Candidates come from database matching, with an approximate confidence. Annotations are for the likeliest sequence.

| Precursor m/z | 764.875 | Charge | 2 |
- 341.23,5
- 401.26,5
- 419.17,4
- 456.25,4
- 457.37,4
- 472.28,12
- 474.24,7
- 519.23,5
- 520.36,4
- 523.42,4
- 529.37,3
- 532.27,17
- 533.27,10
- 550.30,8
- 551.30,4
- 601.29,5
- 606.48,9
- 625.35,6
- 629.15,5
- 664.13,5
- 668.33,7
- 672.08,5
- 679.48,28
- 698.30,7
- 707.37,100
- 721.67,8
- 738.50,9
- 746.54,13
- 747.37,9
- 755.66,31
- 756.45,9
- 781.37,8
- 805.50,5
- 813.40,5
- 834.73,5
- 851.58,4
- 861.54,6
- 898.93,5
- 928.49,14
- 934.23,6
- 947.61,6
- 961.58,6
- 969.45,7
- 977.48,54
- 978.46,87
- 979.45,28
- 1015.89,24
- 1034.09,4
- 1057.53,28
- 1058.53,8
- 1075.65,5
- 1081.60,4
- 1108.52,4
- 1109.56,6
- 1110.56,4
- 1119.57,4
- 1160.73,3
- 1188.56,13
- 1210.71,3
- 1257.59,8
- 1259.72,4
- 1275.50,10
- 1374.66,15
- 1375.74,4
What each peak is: 341.23 -> y3, 472.28 -> y4, 601.29 -> y5, 861.54 -> y7, 1119.57 -> y9, 707.37 -> y12++, 668.33 -> b6, 781.37 -> b7, 928.49 -> b8, 1057.53 -> b9, 1188.56 -> b10, 1275.50 -> b11, 1374.66 -> b12, 1257.59 -> b11-H2O, 755.66 -> p-H2O++, 1058.53 -> b9 M+1, 1375.74 -> b12 M+1
Hits:
1) DAGR(+10.01)EELFEMSVK(+8.01) 0.99
Monoisotopic mass: 1527.7358 Da | Cleavages seen: 9 of 12 | Protein's organism: Staphylococcus aureus

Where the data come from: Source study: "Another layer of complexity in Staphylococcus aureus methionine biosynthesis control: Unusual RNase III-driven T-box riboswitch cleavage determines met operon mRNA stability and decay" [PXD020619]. The sample was obtained from Staphylococcus aureus subsp. aureus str. Newman. The sample: strain: Newman; material: cells; medium: chemically defined medium without methionine; treatment: methionine addition after methionine deprivation; dose: 10 mM methionine. Protein cleavage by trypsin. Fragment m/z values are accurate only to about 0.5.